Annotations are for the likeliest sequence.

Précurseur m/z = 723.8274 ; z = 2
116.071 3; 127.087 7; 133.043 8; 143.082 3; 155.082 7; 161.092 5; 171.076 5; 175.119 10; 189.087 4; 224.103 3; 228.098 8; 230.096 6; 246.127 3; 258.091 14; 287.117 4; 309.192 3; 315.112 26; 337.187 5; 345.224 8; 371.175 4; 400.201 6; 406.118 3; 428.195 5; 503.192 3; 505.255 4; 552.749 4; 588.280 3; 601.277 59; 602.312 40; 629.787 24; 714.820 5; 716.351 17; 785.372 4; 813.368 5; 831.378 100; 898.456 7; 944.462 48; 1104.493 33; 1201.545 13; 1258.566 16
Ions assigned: 175.119: y1 | 345.224: y3 | 505.255: y4 | 602.312: y5 | 716.351: y6 | 831.378: y7 | 944.462: y8 | 1104.493: y9 | 552.749: y9(2+) | 1201.545: y10 | 601.277: y10(2+) | 1258.566: y11 | 629.787: y11(2+) | 189.087: b2 | 503.192: b5 | 813.368: y7-H2O | 171.076: b2-H2O | 228.098: b3-H2O | 161.092: a2 | 714.820: prec-H2O(2+) | 127.087: internal-GP-CO | 155.082: internal-GP | 230.096: internal-PC[+57.0215]-CO | 258.091: internal-PC[+57.0215] | 315.112: internal-GPC[+57.0215] | 371.175: internal-PC[+57.0215]I | 428.195: internal-GPC[+57.0215]I | 133.043: immonium C(cam)
Assignment: STGPC[+57.0215]IS[+27.9949]NPC[+57.0215]GLR
P(correct): 90%
Alternatives: none
Precursor mass error: +0.8 ppm
Cleavages seen: 10 of 12
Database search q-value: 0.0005
Source protein: Keratin, type I cuticular Ha3-I (KRT33A, O76009)
Residues: 381-393
Neutral mass: 1445.640 Da
Stretches of unproven order: S1-T2, G11-L12

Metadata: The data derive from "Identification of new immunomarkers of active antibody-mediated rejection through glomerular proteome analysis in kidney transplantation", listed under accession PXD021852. Organism: Homo sapiens. The sample: material: laser-microdissected glomeruli from FFPE kidney allograft biopsy. Digest: trypsin. Spectra from Orbitrap Fusion Lumos.